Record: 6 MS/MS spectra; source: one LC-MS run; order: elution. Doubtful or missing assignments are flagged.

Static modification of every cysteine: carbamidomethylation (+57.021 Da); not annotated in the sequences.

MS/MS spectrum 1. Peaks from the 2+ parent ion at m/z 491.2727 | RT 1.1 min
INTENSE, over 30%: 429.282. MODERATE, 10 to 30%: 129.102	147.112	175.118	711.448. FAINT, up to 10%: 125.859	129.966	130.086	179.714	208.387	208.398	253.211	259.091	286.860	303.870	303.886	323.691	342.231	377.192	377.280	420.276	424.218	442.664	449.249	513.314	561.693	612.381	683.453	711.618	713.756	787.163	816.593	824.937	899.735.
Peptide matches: no reliable match

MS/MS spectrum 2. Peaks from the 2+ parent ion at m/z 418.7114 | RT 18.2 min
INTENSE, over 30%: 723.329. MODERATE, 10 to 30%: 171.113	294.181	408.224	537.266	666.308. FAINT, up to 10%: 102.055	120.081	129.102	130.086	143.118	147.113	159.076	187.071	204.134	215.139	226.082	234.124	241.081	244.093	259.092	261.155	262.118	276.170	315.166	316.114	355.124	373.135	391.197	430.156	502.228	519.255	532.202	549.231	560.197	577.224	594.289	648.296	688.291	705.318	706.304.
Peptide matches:
- LEDAFNK	90%
Share of listed intensity explained: 59%
Residues whose order the peaks leave open: D3-A4
Fragment annotation:
  102.055 immonium E
  120.081 immonium F
  129.102 y1-H2O
  130.086 y1-NH3
  147.113 y1
  159.076 int DA-CO
  187.071 int DA
  215.139 a2
  234.124 int FN-CO
  261.155 y2
  262.118 int FN
  316.114 int EDA
  391.197 y3-NH3
  408.224 y3
  594.289 y5
  705.318 y6-H2O
  706.304 y6-NH3
  723.329 y6

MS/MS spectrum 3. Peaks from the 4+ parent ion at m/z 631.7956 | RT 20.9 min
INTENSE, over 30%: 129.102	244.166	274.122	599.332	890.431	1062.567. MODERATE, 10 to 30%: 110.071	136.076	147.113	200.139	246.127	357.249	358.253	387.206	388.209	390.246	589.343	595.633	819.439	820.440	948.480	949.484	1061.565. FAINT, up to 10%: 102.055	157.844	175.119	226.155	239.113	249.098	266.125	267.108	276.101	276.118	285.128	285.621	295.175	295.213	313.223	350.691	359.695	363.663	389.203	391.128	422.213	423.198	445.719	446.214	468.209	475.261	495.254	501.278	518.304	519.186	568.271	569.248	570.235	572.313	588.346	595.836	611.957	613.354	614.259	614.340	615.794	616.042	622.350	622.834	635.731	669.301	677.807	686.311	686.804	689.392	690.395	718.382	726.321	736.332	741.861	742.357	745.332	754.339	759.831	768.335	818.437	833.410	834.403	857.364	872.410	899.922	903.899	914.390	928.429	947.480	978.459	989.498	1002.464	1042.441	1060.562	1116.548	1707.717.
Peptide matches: not identified
Some peaks fit a peptide that may have been co-isolated: AKLEETITQAR (2+), giving y1 175.119, b2 200.139, b3 313.223, y4 475.261, y5 588.346, y6 689.392, y7 818.437, y8 947.480, y9 1060.562

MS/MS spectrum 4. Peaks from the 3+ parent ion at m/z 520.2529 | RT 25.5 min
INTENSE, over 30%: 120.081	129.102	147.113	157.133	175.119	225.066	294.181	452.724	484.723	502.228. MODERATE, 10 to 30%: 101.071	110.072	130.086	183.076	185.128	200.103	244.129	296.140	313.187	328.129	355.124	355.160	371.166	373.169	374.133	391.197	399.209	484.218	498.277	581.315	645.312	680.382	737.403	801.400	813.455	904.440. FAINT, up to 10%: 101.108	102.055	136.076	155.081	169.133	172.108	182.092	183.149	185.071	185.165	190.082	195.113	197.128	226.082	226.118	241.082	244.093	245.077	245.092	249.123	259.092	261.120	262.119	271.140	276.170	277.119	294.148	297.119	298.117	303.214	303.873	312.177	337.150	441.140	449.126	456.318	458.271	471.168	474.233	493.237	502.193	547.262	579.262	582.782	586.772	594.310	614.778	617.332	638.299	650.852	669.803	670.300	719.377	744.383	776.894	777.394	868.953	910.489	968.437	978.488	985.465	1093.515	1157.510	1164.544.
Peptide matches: no confident match

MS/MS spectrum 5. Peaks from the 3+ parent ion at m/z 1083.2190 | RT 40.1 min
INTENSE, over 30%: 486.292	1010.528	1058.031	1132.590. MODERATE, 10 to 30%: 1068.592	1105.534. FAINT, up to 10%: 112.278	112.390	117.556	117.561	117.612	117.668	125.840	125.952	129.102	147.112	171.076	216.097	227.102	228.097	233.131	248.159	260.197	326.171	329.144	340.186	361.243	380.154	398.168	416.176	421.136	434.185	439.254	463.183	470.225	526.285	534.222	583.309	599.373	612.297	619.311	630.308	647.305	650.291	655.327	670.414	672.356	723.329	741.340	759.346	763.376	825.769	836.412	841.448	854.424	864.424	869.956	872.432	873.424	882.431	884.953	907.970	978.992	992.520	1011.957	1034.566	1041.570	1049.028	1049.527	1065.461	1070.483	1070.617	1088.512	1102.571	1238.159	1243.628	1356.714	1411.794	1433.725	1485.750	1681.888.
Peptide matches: unknown

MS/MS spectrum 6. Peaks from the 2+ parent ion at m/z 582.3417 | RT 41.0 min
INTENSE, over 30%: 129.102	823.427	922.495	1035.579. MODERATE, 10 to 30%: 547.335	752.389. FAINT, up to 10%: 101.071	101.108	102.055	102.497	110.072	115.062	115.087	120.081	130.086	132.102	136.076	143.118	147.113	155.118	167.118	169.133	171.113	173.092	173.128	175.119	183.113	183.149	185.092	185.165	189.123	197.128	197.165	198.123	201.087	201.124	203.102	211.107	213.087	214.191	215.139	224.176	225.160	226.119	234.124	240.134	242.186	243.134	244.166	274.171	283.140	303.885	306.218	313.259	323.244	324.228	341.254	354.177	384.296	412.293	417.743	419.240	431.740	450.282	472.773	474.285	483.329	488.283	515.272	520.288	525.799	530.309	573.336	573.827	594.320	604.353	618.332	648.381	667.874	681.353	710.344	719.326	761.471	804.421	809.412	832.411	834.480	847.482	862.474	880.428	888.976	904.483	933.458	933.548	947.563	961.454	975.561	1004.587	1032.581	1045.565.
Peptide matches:
- KLVYEKDLR	65%
- other	35%
Fragment annotation:
  101.108 a1
  102.055 immonium E
  136.076 immonium Y
  175.119 y1
  214.191 a2
  224.176 b2-H2O
  225.160 b2-NH3
  242.186 b2
  313.259 a3
  323.244 b3-H2O
  324.228 b3-NH3
  341.254 b3
  573.336 prec-H2O++
  573.827 prec-NH3++
  823.427 y6
  904.483 y7-H2O
  922.495 y7
  1035.579 y8

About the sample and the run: The sample comes from Homo sapiens. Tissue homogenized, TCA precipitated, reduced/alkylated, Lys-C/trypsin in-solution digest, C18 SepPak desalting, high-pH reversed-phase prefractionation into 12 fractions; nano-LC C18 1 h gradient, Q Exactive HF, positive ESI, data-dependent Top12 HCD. Sample conditions: material: right atrium biopsy; clinical group: mitral valve regurgitation; fraction: 1. Digestion: trypsin. Fragmentation type: HCD.